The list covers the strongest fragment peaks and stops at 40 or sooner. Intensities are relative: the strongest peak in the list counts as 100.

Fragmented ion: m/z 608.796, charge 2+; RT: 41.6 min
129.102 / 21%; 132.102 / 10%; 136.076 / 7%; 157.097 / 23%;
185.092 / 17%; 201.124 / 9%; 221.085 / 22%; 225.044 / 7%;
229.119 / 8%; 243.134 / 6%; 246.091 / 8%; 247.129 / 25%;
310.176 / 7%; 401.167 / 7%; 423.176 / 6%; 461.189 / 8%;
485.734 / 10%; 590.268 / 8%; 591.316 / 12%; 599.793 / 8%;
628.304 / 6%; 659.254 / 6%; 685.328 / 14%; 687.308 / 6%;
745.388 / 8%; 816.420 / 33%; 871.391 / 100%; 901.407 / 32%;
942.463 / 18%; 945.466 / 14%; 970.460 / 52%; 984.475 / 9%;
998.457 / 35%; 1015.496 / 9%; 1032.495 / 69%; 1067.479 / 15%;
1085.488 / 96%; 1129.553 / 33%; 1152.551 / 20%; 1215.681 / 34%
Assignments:
- 132.102: y1
- 157.097: a2
- 185.092: b2
- 229.119: y2-H2O
- 247.129: y2
- 401.167: b4
- 485.734: b9 2+
- 599.793: precursor-H2O 2+
- 628.304: b6
- 745.388: y6
- 816.420: y7
- 871.391: b8
- 942.463: a9
- 945.466: y8
- 970.460: b9
- 1032.495: y9
- 1067.479: b10-H2O
- 1085.488: b10
- 1129.553: y10
Top hit: SPSEARQDVDL, almost certain
Mods: none
Theoretical neutral mass: 1215.5731 Da
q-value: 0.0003
Observed mass: 1215.577 Da
Order not fixed by the main ion series: Q7-D8

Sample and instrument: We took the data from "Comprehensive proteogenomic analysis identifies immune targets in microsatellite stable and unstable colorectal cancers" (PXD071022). The sample material stems from Homo sapiens. The sample: material: primary tumor tissue (colon); clinical group: colorectal adenocarcinoma; extract: HLA class I peptides (W6/32 immunoprecipitation). No protease was added before measurement. MS/MS acquired on Orbitrap Ascend.